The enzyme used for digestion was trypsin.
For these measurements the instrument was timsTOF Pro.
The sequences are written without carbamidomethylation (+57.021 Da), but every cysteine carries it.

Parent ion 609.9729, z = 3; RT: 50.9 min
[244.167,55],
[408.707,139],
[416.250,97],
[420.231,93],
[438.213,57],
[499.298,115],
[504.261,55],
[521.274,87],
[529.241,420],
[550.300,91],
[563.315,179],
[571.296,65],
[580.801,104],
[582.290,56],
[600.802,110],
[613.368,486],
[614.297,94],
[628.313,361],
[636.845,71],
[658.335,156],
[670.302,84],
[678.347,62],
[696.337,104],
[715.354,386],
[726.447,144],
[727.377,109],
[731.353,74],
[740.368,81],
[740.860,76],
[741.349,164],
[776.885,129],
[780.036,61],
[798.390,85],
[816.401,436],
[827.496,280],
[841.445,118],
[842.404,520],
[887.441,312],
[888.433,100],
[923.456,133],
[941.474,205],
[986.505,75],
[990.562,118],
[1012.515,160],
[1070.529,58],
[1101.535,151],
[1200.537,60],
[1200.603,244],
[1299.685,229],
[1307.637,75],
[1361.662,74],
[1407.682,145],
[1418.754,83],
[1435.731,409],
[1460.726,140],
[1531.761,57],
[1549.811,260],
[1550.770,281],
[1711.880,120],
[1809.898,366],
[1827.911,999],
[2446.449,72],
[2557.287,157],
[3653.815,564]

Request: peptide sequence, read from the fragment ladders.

A precursor at m/z 609.9729 with charge 3+ means a neutral mass of 1826.897 Da.

y series, read from the C-terminus, starting from water plus a proton (19.018):
y(n) 420.231: +401.213 = a stretch that the mass alone does not identify
y(n) 521.274: +101.043 = T
y(n) 658.335: +137.061 = H
y(n) 715.354: +57.019 = G
y(n) 816.401: +101.047 = T
y(n) 887.441: +71.040 = A
y(n) 986.505: +99.064 = V
y(n) 1101.535: +115.030 = D
y(n) 1200.603: +99.068 = V
y(n) 1299.685: +99.082 = V
y(n) 1549.811: +250.126 = a gap (could be H + L/I, in either order)
Delta (MH+ - last y): 278.09 = a gap (could be D + Y, or F + M, or M + M(+15.99), in either order)

Reading the b ions from the N-terminus, with a proton (1.007) as the start:
b(n) 529.241: +528.234 = a stretch that the mass alone does not identify
b(n) 628.313: +99.072 = V
b(n) 727.377: +99.064 = V
b(n) 842.404: +115.027 = D
b(n) 941.474: +99.070 = V
b(n) 1012.515: +71.041 = A
b(n) 1307.637: +295.122 = a stretch that the mass alone does not identify
b(n) 1550.770: +243.133 = a gap (could be D + K, or R + S, in either order)
From the end of the b ladder to the whole peptide (MH+, less water): 259.12 = a gap (could be K + M, in either order)

Given the precursor mass, the b ion at 1550.770 and the y ion at 420.231 break bonds that are 142.09 apart: possibly A + A

That gives [gap 278.09][gap 250.126]VVDVATGHT[gap 142.09][gap 259.12]; these steps do not settle the rest.

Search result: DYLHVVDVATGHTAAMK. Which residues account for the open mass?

- DY: calculated 278.090, observed 278.09
- LH: calculated 250.143, observed 250.126
- AA: calculated 142.074, observed 142.09
- MK: calculated 259.135, observed 259.12
Calculated mass 1826.899 Da; observed 1826.897 Da.

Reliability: 99%
Fragment matches:
420.23 → y4
521.27 → y5
658.34 → y6
715.35 → y7
816.40 → y8
408.71 → y8++
887.44 → y9
986.51 → y10
1101.54 → y11
1200.60 → y12
600.80 → y12++
1299.69 → y13
1549.81 → y15
529.24 → b4
628.31 → b5
727.38 → b6
842.40 → b7
941.47 → b8
1012.52 → b9
1307.64 → b12
740.37 → b14++
1550.77 → b15
798.39 → y8-H2O
923.46 → b8-H2O
731.35 → b14-H2O++
1827.91 → parent